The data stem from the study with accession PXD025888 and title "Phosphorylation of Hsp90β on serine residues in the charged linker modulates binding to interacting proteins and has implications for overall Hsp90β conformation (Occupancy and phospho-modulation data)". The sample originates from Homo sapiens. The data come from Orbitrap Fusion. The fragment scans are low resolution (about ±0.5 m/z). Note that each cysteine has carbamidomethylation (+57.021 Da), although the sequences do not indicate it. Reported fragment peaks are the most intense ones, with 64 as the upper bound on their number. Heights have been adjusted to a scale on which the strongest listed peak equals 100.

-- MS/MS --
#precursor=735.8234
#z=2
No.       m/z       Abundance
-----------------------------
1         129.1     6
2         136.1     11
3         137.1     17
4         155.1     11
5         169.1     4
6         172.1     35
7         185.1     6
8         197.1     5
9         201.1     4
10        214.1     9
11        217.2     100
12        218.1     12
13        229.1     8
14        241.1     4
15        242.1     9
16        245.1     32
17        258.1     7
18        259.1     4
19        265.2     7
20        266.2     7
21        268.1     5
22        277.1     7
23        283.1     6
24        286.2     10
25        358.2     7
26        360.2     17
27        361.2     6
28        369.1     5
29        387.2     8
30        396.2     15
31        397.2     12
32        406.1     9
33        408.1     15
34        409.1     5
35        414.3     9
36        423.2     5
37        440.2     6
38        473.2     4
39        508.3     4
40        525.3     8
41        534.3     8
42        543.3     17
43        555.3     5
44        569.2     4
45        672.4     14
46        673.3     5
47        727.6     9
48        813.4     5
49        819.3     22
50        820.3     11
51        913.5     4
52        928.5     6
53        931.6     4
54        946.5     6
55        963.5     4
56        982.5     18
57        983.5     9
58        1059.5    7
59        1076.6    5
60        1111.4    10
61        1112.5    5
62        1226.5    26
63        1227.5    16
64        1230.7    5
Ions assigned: 136.1 = imm. Y, 137.1 = y1-H2O, 155.1 = y1, 217.2 = a2, 245.1 = b2, 268.1 = y2-H2O, 286.2 = y2, 360.2 = b3, 361.2 = b3 M+1, 396.2 = y3-H2O, 414.3 = y3, 525.3 = y4-H2O, 543.3 = y4, 672.4 = y5, 673.3 = y5 M+1, 727.6 = precursor-NH3²⁺, 819.3 = y6, 820.3 = y6 M+1, 928.5 = b7, 982.5 = y7, 983.5 = y7 M+1, 1111.4 = y8, 1112.5 = y8 M+1, 1226.5 = y9, 1227.5 = y9 M+1
Likeliest peptide: MLDEYFEEQMK(+8.01)
Match confidence: firm
Modified residues: a heavy SILAC label on K11
Formula: C58[13C]6H95N11[15N]2O22S2
Monoisotopic mass: 1469.6298 Da
Precursor mass error: +1.7 ppm
Share of listed intensity explained: 60%
Species: Homo sapiens